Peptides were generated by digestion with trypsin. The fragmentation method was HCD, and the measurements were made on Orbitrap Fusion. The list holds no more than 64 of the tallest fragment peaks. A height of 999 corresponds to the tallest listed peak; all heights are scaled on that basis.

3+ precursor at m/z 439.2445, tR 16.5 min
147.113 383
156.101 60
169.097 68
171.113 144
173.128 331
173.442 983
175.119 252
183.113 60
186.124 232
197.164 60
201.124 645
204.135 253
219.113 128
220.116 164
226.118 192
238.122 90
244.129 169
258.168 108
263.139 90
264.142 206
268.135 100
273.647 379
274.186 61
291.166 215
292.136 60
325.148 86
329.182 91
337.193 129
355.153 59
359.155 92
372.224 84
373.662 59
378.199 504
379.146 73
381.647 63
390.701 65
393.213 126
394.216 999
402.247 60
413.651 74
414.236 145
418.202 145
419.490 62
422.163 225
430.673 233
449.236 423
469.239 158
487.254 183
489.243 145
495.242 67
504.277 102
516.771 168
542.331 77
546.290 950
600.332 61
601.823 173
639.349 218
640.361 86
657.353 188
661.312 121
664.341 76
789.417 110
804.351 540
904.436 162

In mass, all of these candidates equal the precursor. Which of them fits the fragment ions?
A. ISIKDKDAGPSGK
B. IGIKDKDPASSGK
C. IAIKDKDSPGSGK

B
Matching the b and y ions to the spectrum gives 5 for A, 13 for B and 4 for C.

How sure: secure, 99%
Identified fragments:
- y1, 147.113
- y2, 204.135
- y3, 291.166
- y4, 378.199
- y5, 449.236
- y6, 546.290
- y6++, 273.647
- y7, 661.312
- y8, 789.417
- y9, 904.436
- y10++, 516.771
- y12++, 601.823
- b2, 171.113
- y2-H2O, 186.124
- b10-H2O++, 504.277
- internal DKD, 359.155
- internal KDK, 372.224
- internal GIKD, 414.236
- internal KDKD, 487.254